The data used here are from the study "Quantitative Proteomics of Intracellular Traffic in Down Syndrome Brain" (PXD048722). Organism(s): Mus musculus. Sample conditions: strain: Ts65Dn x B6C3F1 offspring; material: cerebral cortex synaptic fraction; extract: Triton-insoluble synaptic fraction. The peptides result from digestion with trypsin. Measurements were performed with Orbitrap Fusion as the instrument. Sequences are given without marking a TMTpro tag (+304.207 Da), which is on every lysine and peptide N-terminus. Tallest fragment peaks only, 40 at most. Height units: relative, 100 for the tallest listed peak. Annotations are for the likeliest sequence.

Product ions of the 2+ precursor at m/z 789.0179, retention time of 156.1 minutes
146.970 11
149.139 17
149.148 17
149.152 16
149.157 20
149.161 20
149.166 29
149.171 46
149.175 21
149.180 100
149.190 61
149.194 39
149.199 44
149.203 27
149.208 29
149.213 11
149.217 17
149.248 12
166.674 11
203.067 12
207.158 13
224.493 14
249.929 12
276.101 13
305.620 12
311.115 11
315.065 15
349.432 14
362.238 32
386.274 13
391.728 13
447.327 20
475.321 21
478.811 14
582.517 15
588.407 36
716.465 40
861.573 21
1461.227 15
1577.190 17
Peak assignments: 861.573 -> y5 | 362.238 -> b1 | 475.321 -> b2 | 588.407 -> b3 | 716.465 -> b4 | 447.327 -> a2
Suggested sequence: GILQPTLKV 98%
Chemical formula: C61[13C]14H131N13[15N]4O18
Calculated mass: 1576.0209 Da
Source protein: Phosphatidate cytidylyltransferase 1 (Cds1, P98191)
Protein positions: 453-461
Organism: Mus musculus
Neutral mass: 1576.021 Da